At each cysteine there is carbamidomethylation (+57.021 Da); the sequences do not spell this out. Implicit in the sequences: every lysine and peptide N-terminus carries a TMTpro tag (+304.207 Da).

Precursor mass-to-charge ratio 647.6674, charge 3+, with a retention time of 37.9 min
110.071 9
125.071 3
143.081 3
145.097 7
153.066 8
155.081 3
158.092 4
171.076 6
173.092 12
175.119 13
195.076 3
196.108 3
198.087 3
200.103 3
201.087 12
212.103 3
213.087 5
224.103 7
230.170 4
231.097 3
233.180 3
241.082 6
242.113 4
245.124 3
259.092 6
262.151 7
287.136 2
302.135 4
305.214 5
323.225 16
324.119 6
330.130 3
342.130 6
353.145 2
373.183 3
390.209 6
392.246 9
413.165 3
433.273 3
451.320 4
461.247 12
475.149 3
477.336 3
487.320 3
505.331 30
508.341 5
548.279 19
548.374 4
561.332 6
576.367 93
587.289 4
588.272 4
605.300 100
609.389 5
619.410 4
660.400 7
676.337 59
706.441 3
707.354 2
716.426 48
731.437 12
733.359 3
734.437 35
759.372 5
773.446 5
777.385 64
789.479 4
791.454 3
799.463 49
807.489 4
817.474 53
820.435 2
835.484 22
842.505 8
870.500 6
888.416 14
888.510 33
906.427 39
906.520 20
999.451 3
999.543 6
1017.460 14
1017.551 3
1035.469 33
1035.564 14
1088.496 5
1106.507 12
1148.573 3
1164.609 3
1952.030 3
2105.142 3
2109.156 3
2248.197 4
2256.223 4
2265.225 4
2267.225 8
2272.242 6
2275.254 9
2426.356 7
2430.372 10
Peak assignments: {"y(1)": 175.119, "y(2)": 262.151, "y(3)": 390.209, "y(4)": 461.247, "y(5)": 548.279, "y(6)": 605.300, "y(7)": 676.337, "y(8)": 777.385, "y(9)": 906.427, "y(10)": 1035.469, "y(11)": 1106.507, "b(1)": 392.246, "b(2)": 505.331, "b(3)": 576.367, "b(5)": 734.437, "b(6)": 835.484, "b(7)": 906.520, "b(8)": 1035.564, "b(9)": 1164.609, "y(1)-NH3": 158.092, "y(2)-NH3": 245.124, "y(3)-NH3": 373.183, "y(6)-H2O": 587.289, "y(6)-NH3": 588.272, "y(8)-H2O": 759.372, "y(9)-H2O": 888.416, "y(10)-H2O": 1017.460, "y(11)-H2O": 1088.496, "b(2)-H2O": 487.320, "b(5)-H2O": 716.426, "b(6)-H2O": 817.474, "b(7)-H2O": 888.510, "b(8)-H2O": 1017.551, "a(2)": 477.336, "a(3)": 548.374, "a(5)": 706.441, "a(6)": 807.489, "internal AA": 143.081, "internal TA-CO": 145.097, "internal TA-H2O": 155.081, "internal TA": 173.092, "internal AQ": 200.103, "internal AE": 201.087, "internal ET-H2O": 213.087, "internal ET": 231.097, "internal EE-H2O": 241.082, "internal EE": 259.092, "internal SAQ": 287.136, "internal TAE": 302.135, "internal AEE": 330.130, "tag ion": 305.214}
Candidate: SLAASTAEETAGSAQSR
Est. probability: 99%
Not ruled out: -
PTMs: only the fixed ones
Error: +1.7 ppm
Intensity explained: 75%
Bond coverage: 15 of 16
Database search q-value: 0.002
Species: Rattus norvegicus
Termini: one end was not made by the enzyme
Residues the ladder does not order: A4-S5

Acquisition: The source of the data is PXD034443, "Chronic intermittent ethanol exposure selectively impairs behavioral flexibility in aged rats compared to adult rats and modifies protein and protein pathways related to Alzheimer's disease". The sample comes from Rattus norvegicus. Experimental condition: material: hippocampus; time: aged (70 weeks old at start); tmt mix: ethanol gavage and water gavage rats; fraction: 16. Peptides were produced with trypsin as the protease. Instrument: Q Exactive HF.